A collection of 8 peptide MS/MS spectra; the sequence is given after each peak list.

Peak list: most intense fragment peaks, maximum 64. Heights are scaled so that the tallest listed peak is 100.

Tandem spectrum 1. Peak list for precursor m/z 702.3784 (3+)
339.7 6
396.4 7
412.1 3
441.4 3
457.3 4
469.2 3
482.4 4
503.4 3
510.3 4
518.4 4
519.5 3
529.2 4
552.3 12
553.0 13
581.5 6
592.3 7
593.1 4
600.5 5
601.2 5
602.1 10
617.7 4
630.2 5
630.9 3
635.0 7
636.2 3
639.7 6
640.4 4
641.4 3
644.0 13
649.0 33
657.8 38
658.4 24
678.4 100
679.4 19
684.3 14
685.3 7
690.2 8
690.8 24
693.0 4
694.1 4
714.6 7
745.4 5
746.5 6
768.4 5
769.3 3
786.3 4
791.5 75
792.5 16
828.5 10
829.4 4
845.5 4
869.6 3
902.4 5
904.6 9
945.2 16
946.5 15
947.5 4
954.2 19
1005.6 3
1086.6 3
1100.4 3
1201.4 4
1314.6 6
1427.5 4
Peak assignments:
y6^2	396.4
y3	482.4
b5	529.2
b12-H2O^2	649.0
b12^2	657.8
y5	678.4
y5 iso1	679.4
b13^2	714.6
y6	791.5
y6 iso1	792.5
b7	828.5
b7 iso1	829.4
y7	904.6
y16-H2O^2	945.2
y16^2	954.2
y8	1005.6
b12	1314.6
What it could be:
#1 VVSDKWLGSQTILPVC(+57.02)FR: secure

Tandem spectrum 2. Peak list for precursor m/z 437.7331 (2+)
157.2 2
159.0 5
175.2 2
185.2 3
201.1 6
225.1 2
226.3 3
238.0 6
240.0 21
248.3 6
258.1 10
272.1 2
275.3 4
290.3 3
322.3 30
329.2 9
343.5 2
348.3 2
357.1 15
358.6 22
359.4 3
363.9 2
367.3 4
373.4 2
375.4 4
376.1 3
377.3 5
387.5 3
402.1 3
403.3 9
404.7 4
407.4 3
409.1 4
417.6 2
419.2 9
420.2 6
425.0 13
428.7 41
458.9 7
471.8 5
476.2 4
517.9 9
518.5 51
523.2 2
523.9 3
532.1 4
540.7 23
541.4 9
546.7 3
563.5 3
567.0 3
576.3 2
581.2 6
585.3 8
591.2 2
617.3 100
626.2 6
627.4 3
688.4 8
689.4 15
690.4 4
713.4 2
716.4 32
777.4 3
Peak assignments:
b2	159.0
b3-H2O	240.0
b3	258.1
y2-H2O	272.1
a4	329.2
b4	357.1
y6^2	358.6
y3	403.3
precursor-H2O^2	428.7
b6	585.3
y5	617.3
y6	716.4
What it could be:
#1 ASVVDLDR: secure

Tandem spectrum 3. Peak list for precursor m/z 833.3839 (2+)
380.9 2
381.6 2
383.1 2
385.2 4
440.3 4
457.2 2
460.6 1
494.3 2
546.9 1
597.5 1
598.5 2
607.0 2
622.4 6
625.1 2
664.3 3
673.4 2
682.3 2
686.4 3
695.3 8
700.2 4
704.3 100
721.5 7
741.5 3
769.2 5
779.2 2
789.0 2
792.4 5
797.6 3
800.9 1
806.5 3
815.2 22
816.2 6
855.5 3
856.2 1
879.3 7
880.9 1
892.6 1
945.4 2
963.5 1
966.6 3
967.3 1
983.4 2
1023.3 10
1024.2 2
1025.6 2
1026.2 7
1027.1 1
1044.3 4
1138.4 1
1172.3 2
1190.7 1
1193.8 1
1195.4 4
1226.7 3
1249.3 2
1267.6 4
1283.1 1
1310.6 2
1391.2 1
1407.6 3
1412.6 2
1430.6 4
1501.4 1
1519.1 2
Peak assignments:
y8^2	440.3
y5	622.4
y14-H2O^2	695.3
b7	700.2
y14^2	704.3
y6	721.5
b8-H2O	769.2
y7	792.4
y8	879.3
b10	945.4
y9	966.6
y10	1023.3
y10 iso1	1024.2
b11-H2O	1026.2
b11-H2O iso1	1027.1
b11	1044.3
b12	1172.3
y12	1195.4
b13-H2O	1267.6
y13	1310.6
y14	1407.6
b14-H2O	1430.6
What it could be:
#1 EEPDGDGSSAVQLYAK: secure

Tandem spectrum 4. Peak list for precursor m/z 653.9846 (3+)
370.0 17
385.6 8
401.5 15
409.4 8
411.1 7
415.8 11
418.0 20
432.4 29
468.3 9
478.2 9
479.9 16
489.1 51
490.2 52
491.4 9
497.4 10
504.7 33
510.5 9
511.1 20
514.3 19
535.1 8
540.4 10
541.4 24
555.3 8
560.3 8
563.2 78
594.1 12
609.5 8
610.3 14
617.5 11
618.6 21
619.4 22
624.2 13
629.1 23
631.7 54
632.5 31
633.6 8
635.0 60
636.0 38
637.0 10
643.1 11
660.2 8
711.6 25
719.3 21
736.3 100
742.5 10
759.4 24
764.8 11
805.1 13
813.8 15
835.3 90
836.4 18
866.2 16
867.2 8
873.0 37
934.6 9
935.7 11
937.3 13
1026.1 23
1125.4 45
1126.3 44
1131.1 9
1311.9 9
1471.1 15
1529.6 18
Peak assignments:
b8^2	478.2
y4	489.1
b9-H2O^2	504.7
b9^2	514.3
b10^2	563.2
y10^2	635.0
b12^2	736.3
b13^2	764.8
b14^2	813.8
y6	835.3
y7	934.6
b10	1125.4
What it could be:
#1 LPAVFYYTAVWC(+57.02)GPC(+57.02)R: probable

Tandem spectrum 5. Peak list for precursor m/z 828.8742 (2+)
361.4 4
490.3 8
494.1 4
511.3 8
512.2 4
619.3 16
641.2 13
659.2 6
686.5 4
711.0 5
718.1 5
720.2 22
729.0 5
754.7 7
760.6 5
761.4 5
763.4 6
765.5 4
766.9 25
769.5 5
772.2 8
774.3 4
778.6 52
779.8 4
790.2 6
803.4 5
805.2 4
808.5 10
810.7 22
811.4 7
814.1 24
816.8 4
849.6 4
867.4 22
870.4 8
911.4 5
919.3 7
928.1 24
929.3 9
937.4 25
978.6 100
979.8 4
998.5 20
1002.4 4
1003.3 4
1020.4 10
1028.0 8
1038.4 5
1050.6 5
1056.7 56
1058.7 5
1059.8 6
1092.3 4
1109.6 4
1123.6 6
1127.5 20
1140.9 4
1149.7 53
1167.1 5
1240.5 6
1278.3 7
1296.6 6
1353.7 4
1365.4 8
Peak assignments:
y4	490.3
y5	619.3
b6-H2O	641.2
b6	659.2
y6	720.2
y12^2	729.0
b7	790.2
y7	867.4
b8	937.4
y8	998.5
b9-H2O	1020.4
b9	1038.4
y9-H2O	1109.6
y9	1127.5
b10-H2O	1149.7
y10	1240.5
b11	1296.6
b12	1353.7
What it could be:
#1 SLSELEMFTEEGER: secure

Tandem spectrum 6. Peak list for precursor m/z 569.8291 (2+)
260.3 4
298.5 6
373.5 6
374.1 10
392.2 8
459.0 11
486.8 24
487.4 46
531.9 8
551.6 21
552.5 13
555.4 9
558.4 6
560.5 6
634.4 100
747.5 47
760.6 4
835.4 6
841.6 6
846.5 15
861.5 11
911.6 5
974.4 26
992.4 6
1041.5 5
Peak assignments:
y2	260.3
y3	373.5
b3-H2O	374.1
b3	392.2
y4	487.4
y5	634.4
y6	747.5
y7	846.5
b7-H2O	861.5
b8-H2O	974.4
What it could be:
#1 EYVIFNLLK: secure

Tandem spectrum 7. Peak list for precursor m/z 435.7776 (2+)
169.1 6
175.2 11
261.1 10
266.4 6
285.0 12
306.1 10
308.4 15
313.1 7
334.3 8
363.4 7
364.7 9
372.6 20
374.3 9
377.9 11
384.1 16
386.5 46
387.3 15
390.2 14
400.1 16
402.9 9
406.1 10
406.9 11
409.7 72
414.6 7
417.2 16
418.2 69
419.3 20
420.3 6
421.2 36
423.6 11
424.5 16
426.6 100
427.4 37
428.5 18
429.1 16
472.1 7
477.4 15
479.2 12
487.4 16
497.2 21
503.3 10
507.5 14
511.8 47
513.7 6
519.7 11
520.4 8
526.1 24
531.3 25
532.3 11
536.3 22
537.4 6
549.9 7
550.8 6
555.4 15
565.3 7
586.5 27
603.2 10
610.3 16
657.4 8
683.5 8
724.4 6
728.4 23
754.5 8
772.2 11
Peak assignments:
y2	261.1
b4	285.0
y7^2	364.7
b5	384.1
y8^2	400.1
precursor-H2O^2	426.6
b6-H2O	479.2
b6	497.2
b7	610.3
y6	657.4
b8	724.4
y7	728.4
What it could be:
#1 AAAAVLLNK: secure

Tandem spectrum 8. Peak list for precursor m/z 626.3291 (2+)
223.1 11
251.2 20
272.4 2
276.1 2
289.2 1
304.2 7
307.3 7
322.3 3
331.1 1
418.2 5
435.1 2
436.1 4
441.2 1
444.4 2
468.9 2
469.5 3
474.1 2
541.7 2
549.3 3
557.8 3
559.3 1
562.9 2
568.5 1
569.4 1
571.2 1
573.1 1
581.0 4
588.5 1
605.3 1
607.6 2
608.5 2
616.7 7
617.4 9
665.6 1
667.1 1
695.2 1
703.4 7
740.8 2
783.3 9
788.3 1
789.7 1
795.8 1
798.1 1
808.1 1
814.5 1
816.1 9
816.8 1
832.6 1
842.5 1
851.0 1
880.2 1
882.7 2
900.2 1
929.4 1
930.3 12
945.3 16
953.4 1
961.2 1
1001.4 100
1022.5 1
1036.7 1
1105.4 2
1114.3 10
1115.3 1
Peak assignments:
a2	223.1
b2	251.2
b3-H2O	304.2
y2	307.3
b3	322.3
y3-H2O	418.2
y3	436.1
y4	549.3
y9^2	557.8
precursor-H2O^2	617.4
b6	703.4
y6	783.3
b7	816.1
y7	930.3
b8	945.3
y8	1001.4
b9	1105.4
y9	1114.3
y9 iso1	1115.3
What it could be:
#1 HIAFYAIEC(+57.02)K: secure

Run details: The sample was obtained from Oryza sativa. Tryptic digests of cultured rice cell proteins, optionally fractionated by SCX or IEF; nanoLC-MS/MS on an LTQ Orbitrap hybrid ion trap-orbitrap. The peptides result from digestion with trypsin. The mass spectrometer was LTQ Orbitrap. Low-resolution MS/MS; allow 0.5 m/z on fragment masses.